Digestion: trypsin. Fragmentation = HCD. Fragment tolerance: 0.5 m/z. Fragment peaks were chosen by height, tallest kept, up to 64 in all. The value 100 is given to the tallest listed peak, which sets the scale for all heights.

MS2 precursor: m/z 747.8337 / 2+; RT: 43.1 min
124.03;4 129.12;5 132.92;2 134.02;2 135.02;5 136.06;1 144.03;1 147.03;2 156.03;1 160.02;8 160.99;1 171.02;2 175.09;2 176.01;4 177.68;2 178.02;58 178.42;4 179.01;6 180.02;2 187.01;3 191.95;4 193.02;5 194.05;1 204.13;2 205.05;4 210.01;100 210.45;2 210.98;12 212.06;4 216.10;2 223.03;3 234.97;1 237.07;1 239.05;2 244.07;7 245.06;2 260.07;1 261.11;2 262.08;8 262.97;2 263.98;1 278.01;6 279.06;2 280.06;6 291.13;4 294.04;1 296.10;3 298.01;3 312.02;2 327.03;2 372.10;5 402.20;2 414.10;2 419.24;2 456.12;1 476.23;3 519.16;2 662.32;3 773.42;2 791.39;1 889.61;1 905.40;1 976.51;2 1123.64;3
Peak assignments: 244.07 [b(2)]; 372.10 [b(3)]; 291.13 [y(3)]; 476.23 [y(5)]; 187.01 [y(2)-NH3]; 1123.64 [y(10)]; 662.32 [y(6)]; 976.51 [y(9)]; 216.10 [a(2)]; 419.24 [y(4)]; 204.13 [y(2)]
Likeliest peptide: [+57.0215]-ADQFANEWGQSGK
Probability correct: 0.30
Close rivals: AD[+57.0215]QFANEWGQSGK 0.10
Localization is not certain.